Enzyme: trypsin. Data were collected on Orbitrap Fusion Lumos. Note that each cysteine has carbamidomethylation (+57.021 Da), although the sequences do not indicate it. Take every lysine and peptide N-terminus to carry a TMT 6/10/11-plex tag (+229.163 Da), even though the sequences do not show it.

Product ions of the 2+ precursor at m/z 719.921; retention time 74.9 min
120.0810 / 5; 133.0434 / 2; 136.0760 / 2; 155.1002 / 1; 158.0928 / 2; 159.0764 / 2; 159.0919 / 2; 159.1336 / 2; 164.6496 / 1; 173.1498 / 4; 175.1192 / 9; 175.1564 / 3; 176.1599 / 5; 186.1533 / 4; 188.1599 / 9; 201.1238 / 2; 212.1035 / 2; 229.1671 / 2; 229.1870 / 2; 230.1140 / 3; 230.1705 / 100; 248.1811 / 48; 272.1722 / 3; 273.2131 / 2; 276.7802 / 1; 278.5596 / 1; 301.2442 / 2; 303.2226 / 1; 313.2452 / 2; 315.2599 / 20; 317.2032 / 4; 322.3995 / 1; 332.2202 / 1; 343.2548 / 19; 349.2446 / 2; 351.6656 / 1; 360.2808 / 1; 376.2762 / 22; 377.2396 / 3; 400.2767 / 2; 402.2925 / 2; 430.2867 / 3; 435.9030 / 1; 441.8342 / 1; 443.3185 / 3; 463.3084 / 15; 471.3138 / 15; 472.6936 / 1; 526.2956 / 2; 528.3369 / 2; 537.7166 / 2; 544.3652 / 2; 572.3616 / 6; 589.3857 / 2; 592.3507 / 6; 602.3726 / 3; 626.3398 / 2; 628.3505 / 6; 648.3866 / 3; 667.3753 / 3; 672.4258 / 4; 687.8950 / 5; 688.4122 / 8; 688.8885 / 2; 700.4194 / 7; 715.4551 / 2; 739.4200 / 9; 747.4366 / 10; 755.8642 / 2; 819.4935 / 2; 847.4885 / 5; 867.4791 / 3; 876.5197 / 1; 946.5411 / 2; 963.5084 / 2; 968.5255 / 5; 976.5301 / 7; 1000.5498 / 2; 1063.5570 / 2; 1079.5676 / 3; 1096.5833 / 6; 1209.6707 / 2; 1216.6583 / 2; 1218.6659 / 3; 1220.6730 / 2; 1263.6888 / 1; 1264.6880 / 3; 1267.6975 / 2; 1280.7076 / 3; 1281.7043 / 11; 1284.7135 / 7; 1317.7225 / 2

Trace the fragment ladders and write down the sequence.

The precursor ion at m/z 719.921 carries charge 2+, so its neutral mass is 1437.827 Da.

The y series goes from the C-terminus, and its starting value is water plus a proton (19.018):
y1 376.2762: +357.2584 = K(+229.16)
y2 463.3084: +87.0322 = S
y3 592.3507: +129.0423 = E
y4 739.4200: +147.0693 = F
y5 867.4791: +128.0591 = Q
y6 968.5255: +101.0464 = T
y7 1096.5833: +128.0578 = Q
What is left from the last y ion to MH+: 342.25 = L/I with the terminal +229.16

From the N-terminus, the b series, with one proton (1.007) as its origin:
b1 343.2548: +342.2475 = L/I with the terminal +229.16
b2 471.3138: +128.0590 = Q
b3 572.3616: +101.0478 = T
b4 700.4194: +128.0578 = Q
b5 847.4885: +147.0691 = F
b6 976.5301: +129.0416 = E
b7 1063.5570: +87.0269 = S
From the final b ion to the whole peptide (MH+ minus water): 357.27 = K(+229.16)

Record: peptide IQTQFESK, matched; mass 1437.823 Da, calculated. Caveat: nothing in these steps tells L from I.

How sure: 0.99
Marked peaks:
230.1705: intact tag
376.2762: y1
315.2599: a1
343.2548: b1
471.3138: b2
463.3084: y2
739.4200: y4
976.5301: b6
700.4194: b4
592.3507: y3
1096.5833: y7
572.3616: b3
968.5255: y6
120.0810: immonium F
847.4885: b5
672.4258: a4
443.3185: a2
1079.5676: y7-NH3
867.4791: y5
819.4935: a5
544.3652: a3
1063.5570: b7